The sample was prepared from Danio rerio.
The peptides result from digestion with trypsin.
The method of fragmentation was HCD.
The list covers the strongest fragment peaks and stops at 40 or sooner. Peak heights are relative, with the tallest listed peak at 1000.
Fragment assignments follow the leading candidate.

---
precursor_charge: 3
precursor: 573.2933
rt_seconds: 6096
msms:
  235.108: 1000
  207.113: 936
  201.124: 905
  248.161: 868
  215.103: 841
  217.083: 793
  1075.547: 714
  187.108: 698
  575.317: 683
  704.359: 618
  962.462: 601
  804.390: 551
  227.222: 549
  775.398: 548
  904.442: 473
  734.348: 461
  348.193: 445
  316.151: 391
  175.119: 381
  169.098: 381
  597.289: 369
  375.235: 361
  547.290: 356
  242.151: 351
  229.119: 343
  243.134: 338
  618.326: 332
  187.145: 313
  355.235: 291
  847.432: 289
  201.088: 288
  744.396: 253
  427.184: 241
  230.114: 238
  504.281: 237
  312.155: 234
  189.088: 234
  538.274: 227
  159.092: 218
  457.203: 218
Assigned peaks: 248.161: y2 | 597.289: y5 | 734.348: y6 | 847.432: y7 | 962.462: y8 | 1075.547: y9 | 538.274: y9++ | 215.103: b2 | 187.108: a2 | 316.151: int. DLS
Sequence: VDLSEVLDLHSFDTK
How sure: very high
Theoretical neutral mass: 1716.8570 Da
Error: +0.6 ppm
Intensity explained: 29%
Backbone bonds with an ion: 7 of 14
Protein match: Zinc-regulated GTPase metalloprotein activator 1 (zng1, B0R0B1)
Position in protein: 219-233